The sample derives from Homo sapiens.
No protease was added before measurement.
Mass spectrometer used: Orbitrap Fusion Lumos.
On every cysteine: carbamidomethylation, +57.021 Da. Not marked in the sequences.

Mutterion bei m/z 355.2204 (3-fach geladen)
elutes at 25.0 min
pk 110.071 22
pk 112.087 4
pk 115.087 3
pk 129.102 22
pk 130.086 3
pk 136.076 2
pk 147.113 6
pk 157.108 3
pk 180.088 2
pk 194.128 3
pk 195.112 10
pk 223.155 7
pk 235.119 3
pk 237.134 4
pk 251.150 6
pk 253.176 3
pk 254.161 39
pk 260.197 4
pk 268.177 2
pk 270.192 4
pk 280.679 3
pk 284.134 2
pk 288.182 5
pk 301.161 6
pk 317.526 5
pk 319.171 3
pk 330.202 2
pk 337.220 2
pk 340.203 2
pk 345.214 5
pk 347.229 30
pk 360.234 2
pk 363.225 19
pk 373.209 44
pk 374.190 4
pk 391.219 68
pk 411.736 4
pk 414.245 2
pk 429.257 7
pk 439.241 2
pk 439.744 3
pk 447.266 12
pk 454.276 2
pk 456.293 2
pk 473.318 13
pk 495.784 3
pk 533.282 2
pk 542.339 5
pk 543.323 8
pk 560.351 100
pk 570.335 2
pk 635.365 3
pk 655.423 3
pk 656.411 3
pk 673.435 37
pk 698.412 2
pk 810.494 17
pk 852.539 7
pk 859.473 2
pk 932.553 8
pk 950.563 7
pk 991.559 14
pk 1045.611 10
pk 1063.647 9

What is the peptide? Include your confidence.
RPHLSGRKL (very high)

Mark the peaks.
260.197 y2, 473.318 y4, 560.351 y5, 280.679 y5²⁺, 673.435 y6, 337.220 y6²⁺, 810.494 y7, 454.276 y8²⁺, 254.161 b2, 391.219 b3, 932.553 b8, 456.293 y4-NH3, 542.339 y5-H2O, 543.323 y5-NH3, 655.423 y6-H2O, 656.411 y6-NH3, 237.134 b2-NH3, 373.209 b3-H2O, 374.190 b3-NH3, 363.225 a3, 1063.647 precursor, 223.155 HL-CO internal, 235.119 PH internal, 251.150 HL internal, 301.161 SGR internal, 414.245 LSGR internal, 429.257 SGRK internal, 110.071 H immonium, 112.087 R-NH3 immonium

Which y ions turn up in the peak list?
y2, y4, y5, y6, y7 and y8.

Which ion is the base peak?
At m/z 560.351: y5, corresponding to the last 5 residues (SGRKL), charge 1+.

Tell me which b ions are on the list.
b2, b3 and b8.